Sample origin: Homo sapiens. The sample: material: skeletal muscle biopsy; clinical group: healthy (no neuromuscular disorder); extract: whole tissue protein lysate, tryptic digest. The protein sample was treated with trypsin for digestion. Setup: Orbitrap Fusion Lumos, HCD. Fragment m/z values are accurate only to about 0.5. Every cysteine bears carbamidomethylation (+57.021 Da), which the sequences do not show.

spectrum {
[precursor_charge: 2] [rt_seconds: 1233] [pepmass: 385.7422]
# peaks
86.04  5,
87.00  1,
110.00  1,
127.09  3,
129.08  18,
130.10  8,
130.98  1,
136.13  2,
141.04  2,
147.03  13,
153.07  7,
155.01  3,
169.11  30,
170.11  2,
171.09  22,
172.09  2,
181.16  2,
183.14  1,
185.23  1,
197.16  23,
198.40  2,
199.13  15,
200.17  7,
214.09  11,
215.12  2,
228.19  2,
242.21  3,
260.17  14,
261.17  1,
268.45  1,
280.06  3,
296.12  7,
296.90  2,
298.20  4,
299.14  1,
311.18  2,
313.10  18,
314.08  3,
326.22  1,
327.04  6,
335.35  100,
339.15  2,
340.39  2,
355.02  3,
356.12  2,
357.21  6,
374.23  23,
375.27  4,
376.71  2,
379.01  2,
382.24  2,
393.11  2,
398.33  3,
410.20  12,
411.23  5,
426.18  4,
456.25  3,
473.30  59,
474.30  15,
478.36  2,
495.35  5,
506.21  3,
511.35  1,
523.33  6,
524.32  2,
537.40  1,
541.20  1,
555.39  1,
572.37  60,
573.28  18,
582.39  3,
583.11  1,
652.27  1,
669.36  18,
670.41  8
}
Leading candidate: TPVVNLK (very strong)
Formula: C35H63N9O10 | Cleavages seen: 6 of 6 | Taxon: Homo sapiens
Interpreted peaks: 147.03 y1 | 260.17 y2 | 374.23 y3 | 473.30 y4 | 572.37 y5 | 669.36 y6 | 335.35 y6²⁺ | 199.13 b2 | 298.20 b3 | 129.08 y1-H2O | 242.21 y2-H2O | 357.21 y3-NH3 | 456.25 y4-NH3 | 181.16 b2-H2O | 280.06 b3-H2O | 171.09 a2 | 376.71 p-H2O²⁺ | 86.04 imm(L/I) | 375.27 y3 13C | 474.30 y4 13C | 573.28 y5 13C | 670.41 y6 13C